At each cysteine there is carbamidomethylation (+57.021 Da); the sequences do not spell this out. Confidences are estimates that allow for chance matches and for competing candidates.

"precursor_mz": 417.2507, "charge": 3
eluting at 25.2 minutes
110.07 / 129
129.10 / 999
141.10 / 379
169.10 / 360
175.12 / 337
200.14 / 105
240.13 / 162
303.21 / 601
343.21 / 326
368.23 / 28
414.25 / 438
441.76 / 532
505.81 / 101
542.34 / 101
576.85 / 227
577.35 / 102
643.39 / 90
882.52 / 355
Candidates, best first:
#1 PAAKPAATKAPAR (strong)
Modifications: none
Matched intensity: 66%
Residues the ladder does not order: P5-A7, P11-A12
Ions assigned:
mz,ion
141.10,a2
169.10,b2
175.12,y1
200.14,AK internal
240.13,b3
343.21,y3
368.23,b4
414.25,y4
441.76,y9++
505.81,y10++
542.34,y5
576.85,y12++
643.39,y6
882.52,y9

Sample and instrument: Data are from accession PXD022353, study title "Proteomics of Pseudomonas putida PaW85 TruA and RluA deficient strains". The origin of the sample is Pseudomonas putida KT2440. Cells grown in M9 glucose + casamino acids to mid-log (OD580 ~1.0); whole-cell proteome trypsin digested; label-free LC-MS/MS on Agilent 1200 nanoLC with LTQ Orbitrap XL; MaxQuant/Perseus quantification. Sample conditions: strain: PaW85 (KT2440 isogenic); material: whole cells; genotype: wild type; medium: M9 glucose + casamino acids; time: mid-log phase. Proteins were digested with trypsin. Mass spectrometer used: LTQ Orbitrap XL.